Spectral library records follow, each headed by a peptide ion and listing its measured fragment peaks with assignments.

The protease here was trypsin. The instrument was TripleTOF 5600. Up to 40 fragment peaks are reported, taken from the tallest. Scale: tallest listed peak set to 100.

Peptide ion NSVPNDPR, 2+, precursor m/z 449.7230
157.0705 | 1
174.0861 | 3 a2+
175.1199 | 2 y1+
184.0702 | 3 b2-H2O+
202.0837 | 8 b2+
212.1078 | 2
224.1020 | 3
239.0943 | 1
253.1270 | 1
255.1470 | 5 y2-NH3+
256.1299 | 2
265.1303 | 4
266.1161 | 4
272.1725 | 75 y2+
283.1408 | 12 b3-H2O+
284.1202 | 5
299.6528 | 2 y5++
301.1529 | 20 b3+
327.1292 | 14 int PND
426.1903 | 1
447.2148 | 1
501.2413 | 2 y4+
581.2684 | 3 y5-NH3+
598.2974 | 100 y5+
609.2536 | 3
627.2685 | 4 b6+
697.3661 | 11 y6+
698.3533 | 1
784.3967 | 2 y7+
794.3853 | 3
814.4648 | 2
857.4734 | 1
874.4864 | 3
Confidence in the match: firm

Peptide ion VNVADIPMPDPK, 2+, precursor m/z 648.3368
214.1182 | 55 b2+
226.1525 | 26
244.1650 | 77 y2+
268.1512 | 20
285.1596 | 24
313.1830 | 34 b3+
316.1609 | 18
347.1696 | 26
353.2128 | 18
400.1987 | 30
411.2043 | 18
415.2294 | 20
441.1935 | 62
442.2451 | 21
454.2123 | 16
456.2462 | 58 y4+
460.2584 | 25
471.2412 | 20
482.2293 | 33 b5-NH3+
484.2327 | 19
491.2381 | 21
496.2321 | 23
499.2598 | 20 b5+
501.2570 | 20
528.2665 | 17
562.2634 | 19
567.2852 | 22
587.2972 | 21 y5+
595.2850 | 16
605.3429 | 25
612.3293 | 30 b6+
630.3621 | 27
675.3629 | 23
684.3350 | 100 y6+
761.3726 | 16
797.4250 | 23 y7+
912.4622 | 34 y8+
983.4824 | 75 y9+
1082.5575 | 46 y10+
1293.7172 | 25
Confidence in the match: firm

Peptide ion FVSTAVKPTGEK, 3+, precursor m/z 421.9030
120.0818 | 32 imm(F)
129.1044 | 17
147.1124 | 15 y1+
219.1505 | 39 a2+
242.1327 | 13
247.1451 | 22 b2+
258.1441 | 24 y2-H2O+
276.1565 | 19 y2+
289.1344 | 12
299.1669 | 13
339.1665 | 24
359.1826 | 13
371.2295 | 16
411.1819 | 100
419.6953 | 74
487.3292 | 23
498.2645 | 18
505.2289 | 22
509.2834 | 39 y10++
515.2852 | 20
531.2789 | 39 y5+
546.2030 | 19
598.3565 | 27
614.3422 | 15
615.3850 | 35
629.3593 | 14
630.3481 | 23
652.2911 | 41
659.3723 | 20 y6+
705.3474 | 20
776.3864 | 34
804.3255 | 26
824.5076 | 57
829.4684 | 18
838.5074 | 20
842.5042 | 50
847.4263 | 31
994.4767 | 14
1116.6422 | 15 y11+
1261.6877 | 28
Confidence in the match: firm

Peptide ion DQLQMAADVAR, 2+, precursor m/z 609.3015
232.1420 | 12
240.1310 | 8
241.1154 | 6
244.1062 | 7
258.1443 | 17
268.1450 | 7
286.1397 | 24 int ADV
298.1472 | 6
311.1708 | 6
315.1971 | 7
329.1800 | 18 a3+
345.2240 | 8 y3+
357.1777 | 19 b3+
369.1754 | 9
385.2348 | 7
395.1960 | 7
397.1709 | 12
416.2635 | 40
423.1819 | 5
426.1648 | 8
429.1440 | 6
468.2127 | 7 b4-NH3+
485.2428 | 7
500.2071 | 6
525.3040 | 6
531.2885 | 26 y5+
573.3163 | 7
602.3255 | 56 y6+
616.2687 | 8
733.3643 | 100 y7+
769.4683 | 6
843.4149 | 11 y8-H2O+
844.4001 | 28 y8-NH3+
861.4235 | 85 y8+
897.4207 | 11
915.4306 | 9
932.4643 | 59
1255.7078 | 7
1482.7560 | 6
1651.8368 | 10
Confidence in the match: firm